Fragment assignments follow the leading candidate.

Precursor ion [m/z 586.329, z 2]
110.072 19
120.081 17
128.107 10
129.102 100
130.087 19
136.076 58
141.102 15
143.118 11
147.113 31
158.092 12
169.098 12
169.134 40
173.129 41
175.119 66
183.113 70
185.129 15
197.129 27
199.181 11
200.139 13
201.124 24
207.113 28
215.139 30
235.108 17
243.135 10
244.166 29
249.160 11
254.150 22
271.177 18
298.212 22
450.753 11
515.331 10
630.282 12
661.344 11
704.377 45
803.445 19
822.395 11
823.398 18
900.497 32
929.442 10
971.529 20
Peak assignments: y1 147.113; y6 704.377; y7 803.445; y8 900.497; y8^2 450.753; y9 971.529; b2 201.124; y1-H2O 129.102; y1-NH3 130.087; b2-H2O 183.113; b3-H2O 254.150; a2 173.129; a3 244.166
Putative peptide: VTAPVGQMQLK, probability 99%
Mods: none; Share of listed intensity explained: 46%; Cleavages seen: 5 of 10; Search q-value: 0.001

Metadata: Cleavage enzyme: trypsin. Tandem mass spectra were obtained on Q Exactive.